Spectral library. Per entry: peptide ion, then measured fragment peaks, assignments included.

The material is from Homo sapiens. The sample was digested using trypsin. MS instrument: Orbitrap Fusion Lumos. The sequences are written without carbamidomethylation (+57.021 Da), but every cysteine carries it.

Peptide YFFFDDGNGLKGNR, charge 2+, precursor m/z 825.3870
BEGIN PEAKS
[136.075, 610] "Imm-Y"
[136.085, 101]
[141.101, 130]
[144.702, 129]
[147.113, 145]
[151.408, 117]
[157.792, 115]
[159.091, 158]
[175.118, 261] "y1"
[187.144, 157]
[215.139, 139]
[215.406, 140]
[226.154, 129]
[228.428, 135]
[243.135, 182]
[244.164, 217]
[250.658, 135]
[267.148, 225]
[268.174, 149]
[270.145, 593]
[283.143, 921] "a2"
[311.139, 999] "b2"
[341.146, 188]
[346.183, 240] "y3"
[370.204, 250]
[408.229, 196] "y8^2+"
[438.281, 397]
[455.286, 138]
[458.208, 273] "b3"
[474.287, 157]
[596.793, 239] "y11^2+"
[644.385, 232] "y6"
[670.319, 432] "y12^2+"
[719.891, 219]
[735.429, 269]
[744.370, 170]
[761.422, 308]
[763.426, 360]
[764.431, 392]
[803.397, 248]
[815.449, 588] "y8"
[816.425, 166]
[930.474, 579] "y9"
[935.451, 209]
[982.018, 466]
[982.994, 209]
[1032.514, 184]
[1045.501, 804] "y10"
[1097.555, 269]
[1192.566, 877] "y11"
[1293.598, 238]
[1294.615, 515]
[1322.615, 224] "y12-17"
[1339.628, 623] "y12"
[1438.762, 219]
END PEAKS
Certainty: 99%